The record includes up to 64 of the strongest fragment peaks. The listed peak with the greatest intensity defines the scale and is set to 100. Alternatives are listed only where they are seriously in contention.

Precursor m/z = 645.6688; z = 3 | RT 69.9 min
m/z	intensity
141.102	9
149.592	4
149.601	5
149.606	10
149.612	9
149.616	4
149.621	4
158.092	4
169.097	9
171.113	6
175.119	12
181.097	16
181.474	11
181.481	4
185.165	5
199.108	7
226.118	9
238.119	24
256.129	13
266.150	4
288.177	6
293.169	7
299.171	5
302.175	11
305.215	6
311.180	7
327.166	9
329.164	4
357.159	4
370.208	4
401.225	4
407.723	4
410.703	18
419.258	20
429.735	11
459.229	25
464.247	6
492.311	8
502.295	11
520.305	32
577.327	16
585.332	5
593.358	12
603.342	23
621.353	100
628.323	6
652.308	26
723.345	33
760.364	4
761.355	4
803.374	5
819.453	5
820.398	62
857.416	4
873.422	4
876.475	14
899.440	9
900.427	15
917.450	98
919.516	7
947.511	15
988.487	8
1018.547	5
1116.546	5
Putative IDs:
#1 (tmtpro)-NTTPTGAAPPAGMTSTR: confident, 99%
Formula: C74[13C]7H136N22[15N]2O28S
Monoisotopic mass: 1933.9852 Da
Precursor error: -0.3 ppm
Bonds covered: 12 of 16
Organism: Mus musculus
Neutral mass: 1933.985 Da
Residues whose order the peaks leave open: P4-T5, G12-M13, T14-T16
Assigned peaks: 621.35 = b3; 917.45 = y9; 820.40 = y8; 723.35 = y7; 520.31 = b2; 652.31 = y6; 459.23 = y9++; 238.12 = PTG-H2O internal; 603.34 = b3-H2O; 419.26 = b1; 410.70 = y8++; 181.10 = TP-H2O internal; 900.43 = y9-NH3; 947.51 = b7; 876.48 = b6; 256.13 = PTG internal; 175.12 = y1; 593.36 = a3; 502.30 = b2-H2O; 226.12 = PAG internal; 141.10 = AP-CO internal; 899.44 = y9-H2O; 169.10 = AP internal; 327.17 = PTGA internal; 988.49 = y10; 492.31 = a2; 199.11 = TP internal; 919.52 = a7; 171.11 = TP-CO internal; 464.25 = y4; 305.22 = tag ion; 819.45 = b5; 1116.55 = y12; 803.37 = y8-NH3; 1018.55 = b8; 266.15 = APP internal; 357.16 = PAGM internal; 158.09 = y1-NH3

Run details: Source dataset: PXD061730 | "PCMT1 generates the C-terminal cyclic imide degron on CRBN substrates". The study's record names Homo sapiens and Mus musculus. Recorded for this sample: run type: fraction series; material: hippocampus; tmt channels: wild type and Crbn knockout mice (4 each); fraction: 4. Peptides were generated by digestion with trypsin. Peptides were fragmented with HCD and the spectra were recorded on Orbitrap Eclipse.